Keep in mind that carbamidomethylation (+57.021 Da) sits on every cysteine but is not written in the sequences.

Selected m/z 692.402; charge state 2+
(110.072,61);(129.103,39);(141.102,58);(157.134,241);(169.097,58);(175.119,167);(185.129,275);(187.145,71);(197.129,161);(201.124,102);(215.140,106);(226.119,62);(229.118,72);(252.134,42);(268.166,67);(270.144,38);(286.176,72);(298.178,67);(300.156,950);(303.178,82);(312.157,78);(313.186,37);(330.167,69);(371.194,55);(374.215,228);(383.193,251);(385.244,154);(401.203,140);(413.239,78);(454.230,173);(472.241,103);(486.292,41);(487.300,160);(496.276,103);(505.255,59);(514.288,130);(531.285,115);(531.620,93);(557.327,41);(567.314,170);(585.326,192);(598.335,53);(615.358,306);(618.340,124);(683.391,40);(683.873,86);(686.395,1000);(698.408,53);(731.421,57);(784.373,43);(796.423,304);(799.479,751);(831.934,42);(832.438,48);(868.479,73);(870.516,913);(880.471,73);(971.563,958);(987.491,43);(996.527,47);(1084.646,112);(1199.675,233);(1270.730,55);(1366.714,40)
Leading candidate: LADLTAIAQIAQR [99%]
PTMs: none
Chemical formula: C60H106N18O19
Share of listed intensity explained: 76%
Bonds covered: 11 of 12
Source protein: Aminotransferase class I/II-fold pyridoxal phosphate-dependent enzyme (GPY51_20790, A0A6L9JU52)
Protein positions: 151-163
Species: Photorhabdus laumondii
Order not fixed by the main ion series: L1-A2
Peak identities: 686.40 = y6; 971.56 = y9; 300.16 = b3; 870.52 = y8; 799.48 = y7; 615.36 = y5; 185.13 = b2; 157.13 = a2; 1199.68 = y11; 374.22 = y3; 585.33 = b6; 567.31 = b6-18; 175.12 = y1; 487.30 = y4; 385.24 = a4; 401.20 = internal ADLT; 514.29 = b5; 1084.65 = y10; 496.28 = b5-18; 201.12 = internal DL-28; 303.18 = y2; 312.16 = internal DLT-18; 413.24 = b4; 880.47 = b9-17; 229.12 = internal DL; 286.18 = internal LTA; 330.17 = internal DLT; 268.17 = internal LTA-18; 598.34 = y5-17; 698.41 = b7; 486.29 = a5; 557.33 = a6; 683.39 = p-18(2+); 313.19 = internal IAQ
Probably co-isolated: LTTPAPQGEALQHILAAGMR (3+, m/z 692.37): 215.14 = b2; 505.26 = y5; 618.34 = y6; 731.42 = y7; 868.48 = y8; 1366.71 = y13

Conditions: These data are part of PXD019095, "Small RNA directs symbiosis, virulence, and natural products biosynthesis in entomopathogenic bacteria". Sample species: Photorhabdus laumondii. The peptides result from digestion with trypsin. Run on Q Exactive.